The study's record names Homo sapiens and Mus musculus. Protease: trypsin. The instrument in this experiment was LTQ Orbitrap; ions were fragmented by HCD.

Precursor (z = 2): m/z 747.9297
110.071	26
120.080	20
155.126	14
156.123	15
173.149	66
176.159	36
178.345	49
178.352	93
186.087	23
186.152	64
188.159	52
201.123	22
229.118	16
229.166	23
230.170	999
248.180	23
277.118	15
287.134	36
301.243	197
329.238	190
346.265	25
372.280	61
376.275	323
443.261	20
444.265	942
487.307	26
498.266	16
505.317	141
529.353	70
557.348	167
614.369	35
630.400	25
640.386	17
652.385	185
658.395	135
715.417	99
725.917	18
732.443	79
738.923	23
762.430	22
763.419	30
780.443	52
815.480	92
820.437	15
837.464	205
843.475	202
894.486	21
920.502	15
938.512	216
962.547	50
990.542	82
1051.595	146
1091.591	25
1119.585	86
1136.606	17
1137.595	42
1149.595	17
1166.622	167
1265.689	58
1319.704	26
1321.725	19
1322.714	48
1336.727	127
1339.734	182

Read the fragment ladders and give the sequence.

Taking the precursor at m/z 747.9297 with its charge of 2+, we get a neutral mass of 1493.845 Da.

y series read C-terminus first; origin at water plus a proton (19.018):
y1 376.275: +357.257 = K(+229.16)
y2 505.317: +129.042 = E
y3 652.385: +147.068 = F
y4 780.443: +128.058 = Q
y5 837.464: +57.021 = G
y6 938.512: +101.048 = T
y7 1051.595: +113.083 = L/I
y8 1166.622: +115.027 = D
Difference between MH+ and the last y ion: 328.23 = V with the terminal +229.16

The b ladder begins at 1.007 (a proton) and is read from the N-terminus:
b1 329.238: +328.231 = V with the terminal +229.16
b2 444.265: +115.027 = D
b3 557.348: +113.083 = L/I
b4 658.395: +101.047 = T
b5 715.417: +57.022 = G
b6 843.475: +128.058 = Q
b7 990.542: +147.067 = F
b8 1119.585: +129.043 = E
Final b -> MH+ less water: 357.26 = K(+229.16)

(+229.16)-VDITGQFEK(+229.16), calculated mass 1493.850 Da, is the peptide that was matched. Caveat: nothing in these steps tells L from I.

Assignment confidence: 99%
Ion assignments: 376.275 -> y1, 505.317 -> y2, 652.385 -> y3, 780.443 -> y4, 837.464 -> y5, 938.512 -> y6, 1051.595 -> y7, 1166.622 -> y8, 329.238 -> b1, 444.265 -> b2, 557.348 -> b3, 658.395 -> b4, 715.417 -> b5, 843.475 -> b6, 990.542 -> b7, 1119.585 -> b8, 487.307 -> y2-H2O, 762.430 -> y4-H2O, 763.419 -> y4-NH3, 820.437 -> y5-NH3, 920.502 -> y6-H2O, 1149.595 -> y8-NH3, 640.386 -> b4-H2O, 301.243 -> a1, 529.353 -> a3, 630.400 -> a4, 815.480 -> a6, 962.547 -> a7, 1091.591 -> a8, 738.923 -> precursor-H2O^2, 186.087 -> int(GQ), 201.123 -> int(DI-CO), 229.118 -> int(DI), 277.118 -> int(FE), 287.134 -> int(TGQ), 120.080 -> Imm-F, 230.170 -> cleaved tag